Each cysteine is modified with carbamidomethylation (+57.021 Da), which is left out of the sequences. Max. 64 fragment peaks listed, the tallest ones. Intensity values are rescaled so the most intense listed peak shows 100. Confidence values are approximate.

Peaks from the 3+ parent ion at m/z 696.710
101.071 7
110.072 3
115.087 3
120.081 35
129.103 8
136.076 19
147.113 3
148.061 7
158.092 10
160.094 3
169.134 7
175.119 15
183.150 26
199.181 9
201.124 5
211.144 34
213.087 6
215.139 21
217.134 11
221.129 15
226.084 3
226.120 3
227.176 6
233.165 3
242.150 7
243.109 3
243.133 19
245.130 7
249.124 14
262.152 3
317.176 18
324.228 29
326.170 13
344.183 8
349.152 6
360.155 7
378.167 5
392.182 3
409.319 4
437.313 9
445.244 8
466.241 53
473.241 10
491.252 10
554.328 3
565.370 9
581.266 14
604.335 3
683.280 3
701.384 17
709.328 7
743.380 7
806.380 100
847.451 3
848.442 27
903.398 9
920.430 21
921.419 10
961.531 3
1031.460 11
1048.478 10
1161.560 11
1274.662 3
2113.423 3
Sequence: IETFIPLLLQNPQDGFSR
Confidence: very strong
Alternative assignments: -
PTMs: none
Formula: C96H150N24O28
Theoretical neutral mass: 2087.1051 Da
Intensity explained: 76%
Bond coverage: 15 of 17
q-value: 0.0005
Organism: Mus musculus
Specificity: one end was not made by the enzyme
Peak identities:
y7: 806.380
y4: 466.241
Imm-F: 120.081
int. IP: 211.144
int. IPL: 324.228
int. IP-CO: 183.150
a2: 215.139
y8: 920.430
b2: 243.133
b6: 701.384
int. TF-CO: 221.129
y1: 175.119
int. TF: 249.124
y5: 581.266
b3-H2O: 326.170
y9-NH3: 1031.460
y10: 1161.560
b4-H2O: 473.241
y9: 1048.478
b4: 491.252
y1-NH3: 158.092
y8-NH3: 903.398
int. IPLL: 437.313
int. PLLLQ: 565.370
int. LL-CO: 199.181
b3: 344.183
int. ETF-H2O: 360.155
Imm-Q: 101.071
y6: 709.328
int. LQ: 242.150
int. LL: 227.176
int. ETF: 378.167
b5: 604.335
y2: 262.152
int. QN: 243.109
y11: 1274.662
int. PQ: 226.120

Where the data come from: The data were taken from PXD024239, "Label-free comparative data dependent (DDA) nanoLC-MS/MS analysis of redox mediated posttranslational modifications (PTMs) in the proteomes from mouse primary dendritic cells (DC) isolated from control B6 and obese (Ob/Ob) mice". The specimen is from Mus musculus. Digestion protease: trypsin. The instrument used was Q Exactive HF.